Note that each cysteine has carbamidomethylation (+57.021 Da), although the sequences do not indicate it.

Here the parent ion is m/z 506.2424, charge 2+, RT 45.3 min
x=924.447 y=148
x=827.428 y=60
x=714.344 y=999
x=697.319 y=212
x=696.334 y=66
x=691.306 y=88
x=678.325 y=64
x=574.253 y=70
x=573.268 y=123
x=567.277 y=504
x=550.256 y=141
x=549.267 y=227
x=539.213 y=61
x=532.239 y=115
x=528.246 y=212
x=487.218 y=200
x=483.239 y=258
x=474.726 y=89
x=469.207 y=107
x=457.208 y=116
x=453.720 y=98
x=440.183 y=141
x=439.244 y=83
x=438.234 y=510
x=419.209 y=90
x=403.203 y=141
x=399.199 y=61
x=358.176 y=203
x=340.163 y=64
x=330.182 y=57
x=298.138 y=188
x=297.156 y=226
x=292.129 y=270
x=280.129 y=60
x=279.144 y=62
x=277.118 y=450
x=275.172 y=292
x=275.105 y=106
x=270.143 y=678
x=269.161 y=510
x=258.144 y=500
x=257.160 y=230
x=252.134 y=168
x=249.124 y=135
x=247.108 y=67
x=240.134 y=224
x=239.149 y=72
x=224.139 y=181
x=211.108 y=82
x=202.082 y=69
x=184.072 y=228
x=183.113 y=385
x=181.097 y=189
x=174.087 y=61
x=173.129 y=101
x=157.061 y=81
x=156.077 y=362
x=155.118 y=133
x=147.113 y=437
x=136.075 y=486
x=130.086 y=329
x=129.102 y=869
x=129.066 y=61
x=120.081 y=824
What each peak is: 120.081 (F immonium), 129.102 (y1-H2O), 130.086 (y1-NH3), 136.075 (Y immonium), 147.113 (y1), 157.061 (a2), 249.124 (internal FE-CO), 257.160 (y2-H2O), 258.144 (y2-NH3), 270.143 (a3), 275.172 (y2), 277.118 (internal FE), 280.129 (b3-H2O), 292.129 (internal YQ), 298.138 (b3), 438.234 (y3), 440.183 (internal FEY), 549.267 (y4-H2O), 550.256 (y4-NH3), 567.277 (y4), 574.253 (b5), 696.334 (y5-H2O), 697.319 (y5-NH3), 714.344 (y5), 827.428 (y6)
Candidate: N[-17.0265]SLFEYQK
Confidence: 50%
Runners-up: something unlisted [50%]

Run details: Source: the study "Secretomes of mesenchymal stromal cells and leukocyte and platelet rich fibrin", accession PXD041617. The sample material stems from Homo sapiens. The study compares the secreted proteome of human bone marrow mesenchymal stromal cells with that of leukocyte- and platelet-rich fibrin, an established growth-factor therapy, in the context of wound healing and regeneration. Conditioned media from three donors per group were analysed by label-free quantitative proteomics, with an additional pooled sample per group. Conditioned media (48 h supplement-free culture or L-PRF), 3 kDa ultrafiltration, BCA assay, 10 µg protein trypsin digested; 0.5 µg peptides on Ultimate 3000 nano-LC with Orbitrap Exploris 480, label-free quantitation. Experimental condition: material: L-PRF conditioned medium; extract: conditioned medium, 3 kDa ultrafiltration. Digestion was done with trypsin. MS2 fragmentation method: HCD.